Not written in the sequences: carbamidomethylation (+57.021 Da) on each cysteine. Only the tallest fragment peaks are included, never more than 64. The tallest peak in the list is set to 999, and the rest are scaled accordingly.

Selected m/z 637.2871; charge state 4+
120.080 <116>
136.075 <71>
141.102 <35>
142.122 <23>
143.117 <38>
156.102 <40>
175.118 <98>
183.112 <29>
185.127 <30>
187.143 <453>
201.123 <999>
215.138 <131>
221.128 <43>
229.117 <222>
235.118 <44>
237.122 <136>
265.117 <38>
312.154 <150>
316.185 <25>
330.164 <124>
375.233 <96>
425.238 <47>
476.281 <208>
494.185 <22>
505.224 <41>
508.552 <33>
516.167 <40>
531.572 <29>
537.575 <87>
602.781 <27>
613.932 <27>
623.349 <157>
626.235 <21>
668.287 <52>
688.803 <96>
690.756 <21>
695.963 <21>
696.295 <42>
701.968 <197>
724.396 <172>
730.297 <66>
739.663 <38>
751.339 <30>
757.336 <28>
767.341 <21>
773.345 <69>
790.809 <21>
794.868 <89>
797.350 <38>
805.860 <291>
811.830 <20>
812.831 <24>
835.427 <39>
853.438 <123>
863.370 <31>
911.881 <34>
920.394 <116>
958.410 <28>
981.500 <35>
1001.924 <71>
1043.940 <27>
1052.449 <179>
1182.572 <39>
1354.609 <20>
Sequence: DITITYNDPHGDSNGAETFTSIR and a sodium ion in place of a proton (+21.982 Da), position not fixed by the fragments
Chance of being right: 90%
Matched peaks:
120.080 <116> "F immonium"
136.075 <71> "Y immonium"
141.102 <35> "none"
142.122 <23> "none"
143.117 <38> "none"
156.102 <40> "none"
175.118 <98> "y1"
183.112 <29> "none"
185.127 <30> "none"
187.143 <453> "int IT-CO"
201.123 <999> "a2"
215.138 <131> "int IT"
221.128 <43> "none"
229.117 <222> "b2"
235.118 <44> "int PH"
237.122 <136> "int TY-CO"
265.117 <38> "int TY"
312.154 <150> "b3-H2O"
316.185 <25> "int TIT"
330.164 <124> "b3"
375.233 <96> "y3"
425.238 <47> "b4-H2O"
476.281 <208> "y4"
494.185 <22> "int TYND"
505.224 <41> "y14(3+)"
508.552 <33> "none"
516.167 <40> "none"
531.572 <29> "none"
537.575 <87> "y15(3+)"
602.781 <27> "none"
613.932 <27> "y17(3+)"
623.349 <157> "y5"
626.235 <21> "none"
668.287 <52> "y18(3+)"
688.803 <96> "y13(2+)"
690.756 <21> "none"
695.963 <21> "none"
696.295 <42> "none"
701.968 <197> "y19(3+)"
724.396 <172> "y6"
730.297 <66> "none"
739.663 <38> "y20(3+)"
751.339 <30> "none"
757.336 <28> "y14(2+)"
767.341 <21> "none"
773.345 <69> "y21(3+)"
790.809 <21> "none"
794.868 <89> "none"
797.350 <38> "y15-NH3(2+)"
805.860 <291> "y15(2+)"
811.830 <20> "b15(2+)"
812.831 <24> "none"
835.427 <39> "y7-H2O"
853.438 <123> "y7"
863.370 <31> "y16(2+)"
911.881 <34> "b17(2+)"
920.394 <116> "y17(2+)"
958.410 <28> "none"
981.500 <35> "y9"
1001.924 <71> "y18(2+)"
1043.940 <27> "y19-NH3(2+)"
1052.449 <179> "y19(2+)"
1182.572 <39> "y11"
1354.609 <20> "none"

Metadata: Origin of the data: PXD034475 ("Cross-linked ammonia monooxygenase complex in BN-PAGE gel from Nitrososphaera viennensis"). Taxon: Nitrososphaera viennensis EN76. The sample: strain: EN76; material: membrane protein complex (ammonia monooxygenase band); treatment: DSSO cross-linking; medium: freshwater medium with ammonium chloride and pyruvate, continuous culture; extract: DDM membrane extract, BN-PAGE band 7. For digestion, trypsin was used. Instrument used: Q Exactive HF. Fragmentation used: HCD.